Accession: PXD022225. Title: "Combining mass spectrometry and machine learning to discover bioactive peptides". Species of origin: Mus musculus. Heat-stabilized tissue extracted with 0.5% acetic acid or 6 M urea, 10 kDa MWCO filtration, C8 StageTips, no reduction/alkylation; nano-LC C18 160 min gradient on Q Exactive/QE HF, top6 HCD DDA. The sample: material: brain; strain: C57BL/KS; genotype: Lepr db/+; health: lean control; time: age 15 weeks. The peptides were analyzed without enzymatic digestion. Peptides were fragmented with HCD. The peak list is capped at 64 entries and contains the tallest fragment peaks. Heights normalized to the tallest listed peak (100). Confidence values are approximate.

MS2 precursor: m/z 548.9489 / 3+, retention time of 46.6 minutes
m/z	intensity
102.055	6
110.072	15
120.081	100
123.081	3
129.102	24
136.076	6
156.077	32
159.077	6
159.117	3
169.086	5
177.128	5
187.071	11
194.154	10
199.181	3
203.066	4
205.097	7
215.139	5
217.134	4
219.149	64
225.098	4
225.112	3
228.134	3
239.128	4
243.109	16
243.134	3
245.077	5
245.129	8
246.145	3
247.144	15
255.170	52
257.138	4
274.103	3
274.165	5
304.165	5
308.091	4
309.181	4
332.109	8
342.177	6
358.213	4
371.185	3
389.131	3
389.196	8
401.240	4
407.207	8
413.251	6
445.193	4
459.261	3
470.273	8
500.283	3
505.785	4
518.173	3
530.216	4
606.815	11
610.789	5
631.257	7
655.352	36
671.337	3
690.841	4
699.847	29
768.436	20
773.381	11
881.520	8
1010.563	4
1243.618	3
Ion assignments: 102.06 is Imm-E | 110.07 is Imm-H | 120.08 is Imm-F | 156.08 is y1 | 159.08 is internal GE-CO | 187.07 is internal GE | 203.07 is internal SD | 205.10 is internal FG | 215.14 is internal EL-CO | 219.15 is a2 | 225.10 is y2-H2O | 243.11 is y2 | 243.13 is internal EL | 245.08 is internal DE | 247.14 is b2 | 274.10 is internal GES | 304.17 is b3 | 332.11 is internal ESD | 342.18 is y3 | 389.13 is internal GESD | 413.25 is internal GQKV | 445.19 is internal SDEL | 470.27 is y4 | 505.79 is y9^2 | 606.82 is y11^2 | 655.35 is y6 | 671.34 is y12^2 | 690.84 is y13-H2O^2 | 699.85 is y13^2 | 768.44 is y7 | 773.38 is y14^2 | 881.52 is y8 | 1010.56 is y9
Putative peptide: VFGESDELIGQKVSH
Certainty: very high
Close rivals: n/a
Monoisotopic mass: 1643.8155 Da; Mass error: +5.7 ppm; Intensity explained: 69%; Protein match: Triosephosphate isomerase (Tpi1, P17751); Location: 102-116; Species: Mus musculus; Order taken from the database: S5-D6, G10-Q11